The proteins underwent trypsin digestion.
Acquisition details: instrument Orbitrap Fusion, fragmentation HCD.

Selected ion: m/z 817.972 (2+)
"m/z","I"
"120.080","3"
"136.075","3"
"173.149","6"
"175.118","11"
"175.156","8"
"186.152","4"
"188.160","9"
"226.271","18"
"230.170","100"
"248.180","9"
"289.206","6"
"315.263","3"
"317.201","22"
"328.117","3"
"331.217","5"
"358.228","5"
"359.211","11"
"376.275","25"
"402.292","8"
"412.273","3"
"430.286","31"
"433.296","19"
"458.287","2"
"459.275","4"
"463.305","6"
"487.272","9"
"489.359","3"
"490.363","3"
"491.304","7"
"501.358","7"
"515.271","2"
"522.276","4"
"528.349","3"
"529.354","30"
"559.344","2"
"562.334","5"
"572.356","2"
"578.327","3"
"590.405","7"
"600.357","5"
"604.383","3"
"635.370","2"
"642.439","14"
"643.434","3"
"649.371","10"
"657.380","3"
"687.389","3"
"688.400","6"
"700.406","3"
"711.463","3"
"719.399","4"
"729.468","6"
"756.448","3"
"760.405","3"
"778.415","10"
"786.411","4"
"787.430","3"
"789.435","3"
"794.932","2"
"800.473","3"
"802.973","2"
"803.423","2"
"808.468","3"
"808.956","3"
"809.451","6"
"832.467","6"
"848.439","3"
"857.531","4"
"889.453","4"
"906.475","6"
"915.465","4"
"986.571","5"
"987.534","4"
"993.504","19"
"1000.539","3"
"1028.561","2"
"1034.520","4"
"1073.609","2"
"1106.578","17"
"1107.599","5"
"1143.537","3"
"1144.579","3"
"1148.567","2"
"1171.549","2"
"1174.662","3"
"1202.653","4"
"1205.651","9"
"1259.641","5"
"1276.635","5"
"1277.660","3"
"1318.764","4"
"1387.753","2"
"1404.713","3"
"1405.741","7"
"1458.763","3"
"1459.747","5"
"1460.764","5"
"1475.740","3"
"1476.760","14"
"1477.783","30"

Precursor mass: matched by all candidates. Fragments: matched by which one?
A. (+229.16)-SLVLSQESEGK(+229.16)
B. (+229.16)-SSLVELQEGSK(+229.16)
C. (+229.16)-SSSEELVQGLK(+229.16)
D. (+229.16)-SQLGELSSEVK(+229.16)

A - (+229.16)-SLVLSQESEGK(+229.16).

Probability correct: 99%
Identified fragments: 376.275: y1, 433.296: y2, 562.334: y3, 649.371: y4, 778.415: y5, 906.475: y6, 993.504: y7, 1106.578: y8, 1205.651: y9, 317.201: b1, 430.286: b2, 529.354: b3, 642.439: b4, 729.468: b5, 857.531: b6, 986.571: b7, 1073.609: b8, 1202.653: b9, 760.405: y5-H2O, 889.453: y6-NH3, 412.273: b2-H2O, 711.463: b5-H2O, 289.206: a1, 402.292: a2, 501.358: a3, 808.956: precursor-H2O(2+), 809.451: precursor-NH3(2+), 230.170: tag ion